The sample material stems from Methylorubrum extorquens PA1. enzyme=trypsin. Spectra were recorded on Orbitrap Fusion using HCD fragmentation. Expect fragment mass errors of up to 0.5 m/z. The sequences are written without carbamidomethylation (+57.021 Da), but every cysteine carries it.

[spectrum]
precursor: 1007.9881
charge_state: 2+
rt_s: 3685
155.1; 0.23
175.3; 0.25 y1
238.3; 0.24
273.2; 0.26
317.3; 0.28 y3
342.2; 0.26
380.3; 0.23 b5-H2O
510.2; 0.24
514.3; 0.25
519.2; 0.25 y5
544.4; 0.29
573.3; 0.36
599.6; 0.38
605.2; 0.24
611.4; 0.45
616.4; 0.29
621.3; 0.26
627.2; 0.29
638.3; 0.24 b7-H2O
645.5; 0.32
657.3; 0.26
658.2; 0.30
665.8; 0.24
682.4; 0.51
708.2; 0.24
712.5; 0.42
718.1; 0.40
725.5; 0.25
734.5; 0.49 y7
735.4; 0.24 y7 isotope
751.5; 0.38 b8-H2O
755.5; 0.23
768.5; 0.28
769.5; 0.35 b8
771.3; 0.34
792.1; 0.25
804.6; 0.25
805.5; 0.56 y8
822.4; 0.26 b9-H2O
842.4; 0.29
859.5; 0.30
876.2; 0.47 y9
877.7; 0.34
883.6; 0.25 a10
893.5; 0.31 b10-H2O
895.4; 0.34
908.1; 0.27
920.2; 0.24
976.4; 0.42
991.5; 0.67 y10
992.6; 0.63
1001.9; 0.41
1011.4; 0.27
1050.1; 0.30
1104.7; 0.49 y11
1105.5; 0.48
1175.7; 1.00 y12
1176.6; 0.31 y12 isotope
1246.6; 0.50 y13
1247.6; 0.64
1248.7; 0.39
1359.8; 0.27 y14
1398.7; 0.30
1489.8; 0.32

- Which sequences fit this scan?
  AAGPTEEIAALDAANTSDAAR, 99%

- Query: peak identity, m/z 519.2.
  The peak at m/z 519.2 belongs to y5, i.e. the last 5 residues (SDAAR), charge 1+.

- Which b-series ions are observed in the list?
  b8.

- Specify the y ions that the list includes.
  y1, y3, y5, y7, y8, y9, y10, y11, y12, y13 and y14.

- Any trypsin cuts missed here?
  No missed cleavages.